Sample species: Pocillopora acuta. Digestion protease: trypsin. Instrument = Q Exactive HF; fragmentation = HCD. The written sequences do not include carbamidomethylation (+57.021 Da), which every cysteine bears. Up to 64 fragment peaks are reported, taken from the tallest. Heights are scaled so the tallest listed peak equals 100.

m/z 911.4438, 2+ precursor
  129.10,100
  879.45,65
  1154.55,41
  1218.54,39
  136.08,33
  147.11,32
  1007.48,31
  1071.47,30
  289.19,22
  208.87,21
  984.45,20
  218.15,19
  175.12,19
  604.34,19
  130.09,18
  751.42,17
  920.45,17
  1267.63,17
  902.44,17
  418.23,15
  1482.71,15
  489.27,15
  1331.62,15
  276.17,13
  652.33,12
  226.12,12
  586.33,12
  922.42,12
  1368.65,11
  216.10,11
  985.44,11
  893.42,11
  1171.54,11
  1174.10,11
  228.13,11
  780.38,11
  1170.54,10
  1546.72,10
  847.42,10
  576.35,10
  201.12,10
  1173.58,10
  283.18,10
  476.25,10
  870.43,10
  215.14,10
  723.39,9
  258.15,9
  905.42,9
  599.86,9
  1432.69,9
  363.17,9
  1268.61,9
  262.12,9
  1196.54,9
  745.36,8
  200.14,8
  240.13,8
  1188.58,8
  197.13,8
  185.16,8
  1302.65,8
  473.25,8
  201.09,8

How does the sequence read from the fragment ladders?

Charge 2+ and m/z 911.4438 put the neutral mass of the precursor at 1820.873 Da.

y series, C-terminal residue first, counted from water plus a proton (19.018):
y1 147.11: +128.09 = K
y2 218.15: +71.04 = A
y3 289.19: +71.04 = A
y4 418.23: +129.04 = E
y5 489.27: +71.04 = A
y6 652.33: +163.06 = Y
y7 780.38: +128.05 = Q
y9 984.45: +204.07 = possibly F + G, or G + M(+15.99) (order not shown)
y10 1071.47: +87.02 = S
y11 1218.54: +147.07 = F
y12 1331.62: +113.08 = L/I
y14 1546.72: +215.10 = possibly N + T, or Q + S (order not shown)
Subtracting the last y ion from MH+: 275.16 = possibly F + K (order not shown)

b-ion series, N-terminus onward, starting at 1.007 (a proton):
b2 276.17: +275.16 = possibly F + K (order not shown)
b 604.34: +328.17 = an open gap
b 751.42: +147.08 = F

Reading, N- to C-terminus: [gap 275.16][gap 215.10]LFS[gap 204.07]QYAEAAK (unresolved stretches are given as masses). L stands for leucine or isoleucine, which have the same mass.

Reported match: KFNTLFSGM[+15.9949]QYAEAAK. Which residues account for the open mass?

The gap of 275.16 is KF, calculated 275.163.
The gap of 215.10 is NT, calculated 215.091.
The gap of 204.07 is GM[+15.9949], calculated 204.057.
The peptide's calculated mass is 1820.877 Da.

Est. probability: 99%
Peaks accounted for:
y1-H2O: 129.10
prec-CH4SO^2: 879.45
y11-CH4SO: 1154.55
y11: 1218.54
Imm-Y: 136.08
y1: 147.11
y10-CH4SO: 1007.48
y10: 1071.47
y3: 289.19
y9: 984.45
y2: 218.15
b5: 604.34
y1-NH3: 130.09
b6: 751.42
y9-CH4SO: 920.45
y12-CH4SO: 1267.63
prec-H2O^2: 902.44
y4: 418.23
y14-CH4SO: 1482.71
y5: 489.27
y12: 1331.62
b2: 276.17
y6: 652.33
b5-H2O: 586.33
internal NT: 216.10
b10 M+1: 1171.54
y7: 780.38
b10: 1170.54
y14: 1546.72
y15^2: 847.42
a5: 576.35
y2-NH3: 201.12
internal FNTL: 476.25
internal TL: 215.14
y13: 1432.69
internal FNT: 363.17
internal FN: 262.12
y2-H2O: 200.14
internal TL-H2O: 197.13
b4-H2O: 473.25
internal AE: 201.09